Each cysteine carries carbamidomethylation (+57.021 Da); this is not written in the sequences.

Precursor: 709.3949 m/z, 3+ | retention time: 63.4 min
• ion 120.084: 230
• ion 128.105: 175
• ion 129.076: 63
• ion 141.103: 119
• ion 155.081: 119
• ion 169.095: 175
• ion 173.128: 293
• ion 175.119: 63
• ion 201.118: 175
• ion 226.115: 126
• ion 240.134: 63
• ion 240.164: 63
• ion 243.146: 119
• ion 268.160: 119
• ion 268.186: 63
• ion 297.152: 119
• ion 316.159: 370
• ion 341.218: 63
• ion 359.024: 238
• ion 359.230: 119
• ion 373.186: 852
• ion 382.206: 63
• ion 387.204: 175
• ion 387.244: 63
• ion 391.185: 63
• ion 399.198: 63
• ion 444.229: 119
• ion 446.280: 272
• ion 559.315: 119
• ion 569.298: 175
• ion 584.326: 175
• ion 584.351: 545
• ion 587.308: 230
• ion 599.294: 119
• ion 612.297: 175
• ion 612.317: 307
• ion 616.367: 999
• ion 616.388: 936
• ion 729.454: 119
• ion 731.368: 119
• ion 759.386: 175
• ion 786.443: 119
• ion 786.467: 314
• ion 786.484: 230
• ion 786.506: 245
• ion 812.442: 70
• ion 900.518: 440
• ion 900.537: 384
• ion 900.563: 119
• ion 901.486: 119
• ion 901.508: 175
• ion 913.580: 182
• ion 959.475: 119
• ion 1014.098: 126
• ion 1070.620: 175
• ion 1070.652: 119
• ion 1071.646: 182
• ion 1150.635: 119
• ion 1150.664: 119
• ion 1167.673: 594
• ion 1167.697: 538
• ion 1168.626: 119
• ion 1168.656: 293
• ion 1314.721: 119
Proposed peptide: VTPAFAPQFPGLNGLGLSIAR (uncertain); alternatively VTPAFAPQFPGLNGLGLSLAR (uncertain)
Explained peaks (top candidate):
• ion 120.084: 230 (immonium F)
• ion 128.105: 175 (none)
• ion 129.076: 63 (none)
• ion 141.103: 119 (none)
• ion 155.081: 119 (none)
• ion 169.095: 175 (none)
• ion 173.128: 293 (a2)
• ion 175.119: 63 (y1)
• ion 201.118: 175 (b2)
• ion 226.115: 126 (none)
• ion 240.134: 63 (none)
• ion 240.164: 63 (none)
• ion 243.146: 119 (none)
• ion 268.160: 119 (int(PGL))
• ion 268.186: 63 (none)
• ion 297.152: 119 (int(APQ))
• ion 316.159: 370 (int(PAF))
• ion 341.218: 63 (int(GLGL))
• ion 359.024: 238 (none)
• ion 359.230: 119 (y3)
• ion 373.186: 852 (int(PQF))
• ion 382.206: 63 (int(PGLN))
• ion 387.204: 175 (int(PAFA))
• ion 387.244: 63 (none)
• ion 391.185: 63 (none)
• ion 399.198: 63 (none)
• ion 444.229: 119 (none)
• ion 446.280: 272 (y4)
• ion 559.315: 119 (a6)
• ion 569.298: 175 (b6-18)
• ion 584.326: 175 (none)
• ion 584.351: 545 (y12^2)
• ion 587.308: 230 (b6)
• ion 599.294: 119 (none)
• ion 612.297: 175 (none)
• ion 612.317: 307 (int(PAFAPQ))
• ion 616.367: 999 (none)
• ion 616.388: 936 (y6)
• ion 729.454: 119 (y7)
• ion 731.368: 119 (none)
• ion 759.386: 175 (none)
• ion 786.443: 119 (none)
• ion 786.467: 314 (none)
• ion 786.484: 230 (y8)
• ion 786.506: 245 (none)
• ion 812.442: 70 (b8)
• ion 900.518: 440 (y9)
• ion 900.537: 384 (none)
• ion 900.563: 119 (none)
• ion 901.486: 119 (none)
• ion 901.508: 175 (none)
• ion 913.580: 182 (none)
• ion 959.475: 119 (b9)
• ion 1014.098: 126 (none)
• ion 1070.620: 175 (y11)
• ion 1070.652: 119 (none)
• ion 1071.646: 182 (none)
• ion 1150.635: 119 (none)
• ion 1150.664: 119 (y12-17)
• ion 1167.673: 594 (y12)
• ion 1167.697: 538 (none)
• ion 1168.626: 119 (none)
• ion 1168.656: 293 (none)
• ion 1314.721: 119 (y13)

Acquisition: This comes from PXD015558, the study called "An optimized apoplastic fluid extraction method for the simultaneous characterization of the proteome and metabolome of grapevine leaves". The biological material was derived from Vitis vinifera. Protease for the digest: trypsin. Measured on TripleTOF 6600.